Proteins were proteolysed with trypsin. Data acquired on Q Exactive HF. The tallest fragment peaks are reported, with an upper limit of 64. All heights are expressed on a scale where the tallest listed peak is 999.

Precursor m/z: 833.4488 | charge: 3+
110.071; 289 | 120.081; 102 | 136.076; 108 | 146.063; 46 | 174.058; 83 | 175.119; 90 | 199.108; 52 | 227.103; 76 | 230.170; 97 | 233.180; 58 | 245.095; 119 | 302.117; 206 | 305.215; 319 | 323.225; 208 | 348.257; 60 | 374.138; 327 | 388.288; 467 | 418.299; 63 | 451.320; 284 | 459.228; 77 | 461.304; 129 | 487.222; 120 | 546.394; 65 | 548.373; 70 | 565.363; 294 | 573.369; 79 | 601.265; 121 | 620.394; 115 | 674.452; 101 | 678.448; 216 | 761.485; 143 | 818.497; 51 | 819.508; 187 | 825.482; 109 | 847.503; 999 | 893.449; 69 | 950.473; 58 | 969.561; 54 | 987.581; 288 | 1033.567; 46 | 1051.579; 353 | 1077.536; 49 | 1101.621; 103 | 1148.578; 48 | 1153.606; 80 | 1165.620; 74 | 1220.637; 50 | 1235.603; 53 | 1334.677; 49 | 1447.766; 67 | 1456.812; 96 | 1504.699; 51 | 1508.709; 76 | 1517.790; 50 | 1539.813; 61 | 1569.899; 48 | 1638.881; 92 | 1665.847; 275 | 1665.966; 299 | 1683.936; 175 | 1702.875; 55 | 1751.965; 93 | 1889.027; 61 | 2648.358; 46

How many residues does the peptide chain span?
15 residues in total.

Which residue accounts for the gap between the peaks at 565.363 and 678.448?
Subtraction gives 113.085, which matches the residue mass of leucine or isoleucine (L/I) (113.084).

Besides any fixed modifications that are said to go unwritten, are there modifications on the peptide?
Affirmative: acetylation on the N-terminus, a TMTpro tag on K4, oxidation on M6, oxidation on M12 and a TMTpro tag on K15.

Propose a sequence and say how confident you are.
[+42.0106]-MQLK[+304.2071]PM[+15.9949]EINPEM[+15.9949]LNK[+304.2071] [near certain, 99%]

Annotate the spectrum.
a1 (146.063), b1 (174.058), b2 (302.117), cleaved tag (305.215), PM[+15.9949]E internal (374.138), y1 (451.320), PM[+15.9949]EI internal (487.222), y2 (565.363), PM[+15.9949]EIN internal (601.265), QLK[+304.2071] internal (674.452), y3 (678.448), y4-CH4SO (761.485), a4 (819.508), y4 (825.482), b4 (847.503), y6-CH4SO (987.581), y6-H2O (1033.567), y6 (1051.579), y7-CH4SO (1101.621), y7 (1165.620), b7 (1220.637), b9 (1447.766)

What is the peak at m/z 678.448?
m/z: 678.448 | Ion: y3 | Description: the last 3 residues (LNK), charge 1+

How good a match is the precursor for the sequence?
That is an error of +0.2 ppm, since the calculated m/z is 833.4486.